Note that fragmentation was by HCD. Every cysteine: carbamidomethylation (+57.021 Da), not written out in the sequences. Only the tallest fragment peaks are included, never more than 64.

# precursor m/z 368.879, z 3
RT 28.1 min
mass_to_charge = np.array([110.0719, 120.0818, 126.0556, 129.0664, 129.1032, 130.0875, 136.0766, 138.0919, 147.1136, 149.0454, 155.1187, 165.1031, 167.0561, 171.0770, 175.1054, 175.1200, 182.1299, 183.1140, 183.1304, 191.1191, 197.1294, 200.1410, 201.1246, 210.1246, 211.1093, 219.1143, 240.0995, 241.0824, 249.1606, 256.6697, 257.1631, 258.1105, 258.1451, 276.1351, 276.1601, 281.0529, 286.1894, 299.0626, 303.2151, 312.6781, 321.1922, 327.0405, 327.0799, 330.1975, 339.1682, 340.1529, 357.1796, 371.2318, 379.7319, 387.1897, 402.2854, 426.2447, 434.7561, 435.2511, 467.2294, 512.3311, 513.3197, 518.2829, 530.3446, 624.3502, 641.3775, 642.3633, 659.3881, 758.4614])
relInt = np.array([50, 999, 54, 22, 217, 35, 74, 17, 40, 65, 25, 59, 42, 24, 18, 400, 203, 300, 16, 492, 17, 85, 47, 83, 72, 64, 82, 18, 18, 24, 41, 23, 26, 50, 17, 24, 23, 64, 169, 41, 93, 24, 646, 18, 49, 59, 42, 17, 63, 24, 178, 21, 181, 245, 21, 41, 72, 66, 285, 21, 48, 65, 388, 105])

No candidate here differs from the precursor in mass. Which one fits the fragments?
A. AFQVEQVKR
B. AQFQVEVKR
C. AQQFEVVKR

It is A, AFQVEQVKR. Counting the matched b and y ions gives 9 for A, 5 for B and 3 for C.

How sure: very high, 99%
Fragment ions:
  120.0818 imm. F
  175.1200 y1+
  191.1191 a2+
  219.1143 b2+
  240.0995 internal EQ-H2O
  257.1631 y4-NH3++
  258.1105 internal EQ
  276.1351 internal FQ
  286.1894 y2-NH3+
  303.2151 y2+
  321.1922 y5-H2O++
  330.1975 y5++
  339.1682 internal QVE-H2O
  357.1796 internal QVE
  379.7319 y6++
  402.2854 y3+
  434.7561 y7-H2O++
  435.2511 y7-NH3++
  512.3311 y4-H2O+
  513.3197 y4-NH3+
  530.3446 y4+
  641.3775 y5-H2O+
  642.3633 y5-NH3+
  659.3881 y5+
  758.4614 y6+